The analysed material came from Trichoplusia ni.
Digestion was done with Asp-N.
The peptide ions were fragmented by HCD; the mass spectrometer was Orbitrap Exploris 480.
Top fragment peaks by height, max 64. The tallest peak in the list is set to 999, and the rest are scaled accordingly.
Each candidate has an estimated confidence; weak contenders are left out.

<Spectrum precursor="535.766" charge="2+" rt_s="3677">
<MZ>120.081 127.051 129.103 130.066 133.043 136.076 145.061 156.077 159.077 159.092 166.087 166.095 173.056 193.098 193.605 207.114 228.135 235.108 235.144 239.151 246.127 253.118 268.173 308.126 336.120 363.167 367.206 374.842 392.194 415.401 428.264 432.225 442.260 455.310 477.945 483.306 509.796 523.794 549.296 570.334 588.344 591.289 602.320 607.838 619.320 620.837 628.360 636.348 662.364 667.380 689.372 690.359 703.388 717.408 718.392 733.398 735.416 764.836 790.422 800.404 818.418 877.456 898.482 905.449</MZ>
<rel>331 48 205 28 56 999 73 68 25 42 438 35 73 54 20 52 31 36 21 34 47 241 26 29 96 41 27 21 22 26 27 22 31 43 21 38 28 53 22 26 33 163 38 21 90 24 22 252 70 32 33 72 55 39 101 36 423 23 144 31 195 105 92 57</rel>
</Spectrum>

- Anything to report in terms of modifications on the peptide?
  Negative.

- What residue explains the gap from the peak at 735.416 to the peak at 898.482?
  The step is 163.066; tyrosine (Y) has residue mass 163.063 and matches it.

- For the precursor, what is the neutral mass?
  From (m/z − 1.00728) × 2 we get 1069.517 Da.

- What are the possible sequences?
  DGYVRVQSF
Reliability: 99%

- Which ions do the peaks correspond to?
  120.08  immonium F
136.08  immonium Y
145.06  a2
166.09  y1
173.06  b2
228.14  internal-VQ
235.11  y2-H2O
253.12  y2
308.13  a3
336.12  b3
363.17  y3-H2O
483.31  internal-VRVQ
591.29  b5
619.32  y5-NH3
636.35  y5
662.36  a6
690.36  b6
717.41  y6-H2O
718.39  y6-NH3
735.42  y6
790.42  a7
800.40  b7-H2O
818.42  b7
877.46  a8
898.48  y7
905.45  b8

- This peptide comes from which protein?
  Eukaryotic translation initiation factor 3 subunit I (LOC113494477, A0A7E5VK21), residues 307 to 315.